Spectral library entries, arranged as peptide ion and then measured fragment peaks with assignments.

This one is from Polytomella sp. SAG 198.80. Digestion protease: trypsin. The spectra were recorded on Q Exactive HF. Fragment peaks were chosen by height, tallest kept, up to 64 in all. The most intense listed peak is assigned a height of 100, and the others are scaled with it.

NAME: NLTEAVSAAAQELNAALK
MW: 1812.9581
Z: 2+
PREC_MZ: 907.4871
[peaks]
129.1022  2 [y1-H2O+]
147.1126  2 [y1+]
200.1389  6 [a2+]
228.1338  9 [b2+]
231.0967  2 [int(TE)]
232.0742  5
240.1337  7
260.1957  2 [y2+]
272.1682  2
284.1240  2 [int(TEA-H2O)]
302.1341  6 [int(TEA)]
308.1612  2
311.1704  3 [b3-H2O+]
326.1713  3
327.2037  3
329.1841  3 [b3+]
345.1591  3
354.1672  3
357.1762  4 [int(ELN)]
359.2628  2
369.2245  6
383.1906  2
395.1917  2
402.2715  4 [y4+]
412.2152  2
429.2031  3
440.2121  5 [b4-H2O+]
444.2154  3
459.2221  4
471.2218  4
484.2365  4
494.2260  3
511.2459  7 [b5-H2O+]
512.2305  3 [b5-NH3+]
516.3116  8 [y5+]
529.2631  6 [b5+]
541.2700  4
556.2795  4
573.2855  4
580.2766  5
583.2720  6
621.2919  5
627.3147  8
629.3967  9 [y6+]
653.3253  5
698.3344  9 [b7-NH3+]
758.4271  8 [y7+]
769.3900  6
844.3787  7
856.3975  16
886.4889  8 [y8+]
897.6078  11
957.5312  35 [y9+]
1012.5613  14
1028.5667  30 [y10+]
1081.7322  11
1099.6027  27 [y11+]
1128.6440  18
1169.6198  13 [y12-NH3+]
1186.6342  100 [y12+]
1285.7007  33 [y13+]
1356.7328  27 [y14+]
1370.7997  18
1485.7917  20 [y15+]
Probability: 0.99